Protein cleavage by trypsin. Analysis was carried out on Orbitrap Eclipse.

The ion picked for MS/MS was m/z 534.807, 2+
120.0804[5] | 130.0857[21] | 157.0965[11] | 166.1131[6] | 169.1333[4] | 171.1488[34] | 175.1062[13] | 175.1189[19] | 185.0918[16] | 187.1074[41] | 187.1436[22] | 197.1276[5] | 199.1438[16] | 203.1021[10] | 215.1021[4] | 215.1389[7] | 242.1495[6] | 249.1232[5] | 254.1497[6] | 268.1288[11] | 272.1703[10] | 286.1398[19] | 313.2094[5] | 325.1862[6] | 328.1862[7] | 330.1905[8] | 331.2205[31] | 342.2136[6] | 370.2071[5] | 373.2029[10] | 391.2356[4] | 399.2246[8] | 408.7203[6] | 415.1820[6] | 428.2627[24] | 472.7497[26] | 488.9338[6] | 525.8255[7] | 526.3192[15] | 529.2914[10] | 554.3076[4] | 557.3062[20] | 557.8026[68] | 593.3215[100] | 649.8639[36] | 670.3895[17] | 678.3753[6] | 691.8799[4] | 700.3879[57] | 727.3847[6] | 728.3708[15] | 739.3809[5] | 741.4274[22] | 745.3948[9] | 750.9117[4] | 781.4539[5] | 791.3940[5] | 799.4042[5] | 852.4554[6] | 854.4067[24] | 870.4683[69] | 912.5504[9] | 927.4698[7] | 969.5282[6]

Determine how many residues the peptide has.
10 amino acid residues.

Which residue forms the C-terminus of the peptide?
Arginine, R.

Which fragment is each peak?
y1 (175.1189) | y4 (428.2627) | y5 (557.3062) | y6 (670.3895) | y7 (741.4274) | y8 (870.4683) | y9 (969.5282) | b2 (199.1438) | b3 (328.1862) | b4 (399.2246) | y8-H2O (852.4554) | a2 (171.1488) | int. GPV (254.1497)

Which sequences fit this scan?
VVEALEGPVR (very strong)

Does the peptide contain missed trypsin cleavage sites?
Missed sites: 0.

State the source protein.
Possible integral membrane protein (Rv1779c, O53930), residues 374 to 383.